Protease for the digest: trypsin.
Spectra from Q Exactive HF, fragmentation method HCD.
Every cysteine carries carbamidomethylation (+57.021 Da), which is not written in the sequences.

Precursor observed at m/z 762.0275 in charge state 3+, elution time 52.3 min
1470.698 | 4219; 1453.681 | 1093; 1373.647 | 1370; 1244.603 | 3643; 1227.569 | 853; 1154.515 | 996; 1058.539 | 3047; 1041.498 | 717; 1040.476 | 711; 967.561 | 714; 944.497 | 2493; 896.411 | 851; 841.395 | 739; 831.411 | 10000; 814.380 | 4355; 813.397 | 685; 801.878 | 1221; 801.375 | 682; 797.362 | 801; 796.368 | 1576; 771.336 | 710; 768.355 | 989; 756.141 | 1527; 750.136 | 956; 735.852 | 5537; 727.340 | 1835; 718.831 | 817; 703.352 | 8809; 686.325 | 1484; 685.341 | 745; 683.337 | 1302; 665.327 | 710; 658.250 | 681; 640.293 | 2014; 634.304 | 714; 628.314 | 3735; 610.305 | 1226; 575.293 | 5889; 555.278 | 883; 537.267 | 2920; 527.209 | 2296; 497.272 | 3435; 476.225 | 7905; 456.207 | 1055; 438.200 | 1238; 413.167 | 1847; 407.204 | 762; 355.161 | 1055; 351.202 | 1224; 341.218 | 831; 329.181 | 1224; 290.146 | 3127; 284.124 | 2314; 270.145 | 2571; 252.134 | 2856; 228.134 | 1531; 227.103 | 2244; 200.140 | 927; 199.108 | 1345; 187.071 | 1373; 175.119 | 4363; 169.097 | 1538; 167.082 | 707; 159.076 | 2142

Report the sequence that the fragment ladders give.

The precursor is at m/z 762.0275, its charge is 3+, and its neutral mass is 2283.061 Da.

Reading from the C-terminal end, the y series starts at water plus a proton (19.018):
y1 175.119: +156.101 = R
y2 290.146: +115.027 = D
y3 476.225: +186.079 = W
y4 575.293: +99.068 = V
y5 703.352: +128.059 = Q
y6 831.411: +128.059 = Q
y7 944.497: +113.086 = L/I
y8 1058.539: +114.042 = N
y 1244.603: +186.064 = a gap (could be W, or A + D, or E + G, in either order)
y 1373.647: +129.044 = E
y 1470.698: +97.051 = P
End of the y ladder to MH+: 813.37 = a gap that this step does not resolve

In the b series, reading runs from the N-terminus and begins at a proton (1.007):
b 187.071: +186.064 = a gap (could be W, or A + D, or E + G, in either order)
b 284.124: +97.053 = P
b 355.161: +71.037 = A
b 456.207: +101.046 = T
b 555.278: +99.071 = V
b 683.337: +128.059 = Q
b 814.380: +131.043 = M
b 1040.476: +226.096 = a gap (could be E + P, in either order)

Partial sequence: [gap 186.064]PATVQMPE[gap 186.064]NLQQVWDR. L = Leu or Ile.

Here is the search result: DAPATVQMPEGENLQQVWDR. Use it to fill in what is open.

- DA: calculated 186.064, observed 186.064
- GE: calculated 186.064, observed 186.064
Peptide mass: 2283.059 Da (calculated).

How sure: 99%
Fragment annotation:
159.076  a2
169.097  AP internal
175.119  y1
187.071  b2
199.108  PE-CO internal
200.140  VQ-CO internal
227.103  PE internal
228.134  VQ internal
252.134  PAT-H2O internal
270.145  PAT internal
284.124  b3
290.146  y2
329.181  TVQ internal
355.161  b4
407.204  y6-H2O^2+
413.167  PEGE internal
438.200  b5-H2O
456.207  b5
476.225  y3
497.272  PATVQ internal
527.209  PEGEN internal
537.267  b6-H2O
555.278  b6
575.293  y4
628.314  PATVQM internal
640.293  PEGENL internal
665.327  b7-H2O
683.337  b7
685.341  y5-H2O
686.325  y5-NH3
703.352  y5
727.340  y12-NH3^2+
735.852  y12^2+
796.368  b8-H2O
801.375  y13^2+
801.878  y13^2+ 13C
813.397  y6-H2O
814.380  b8
831.411  y6
944.497  y7
1040.476  b10
1058.539  y8
1227.569  y10-NH3
1244.603  y10
1373.647  y11
1470.698  y12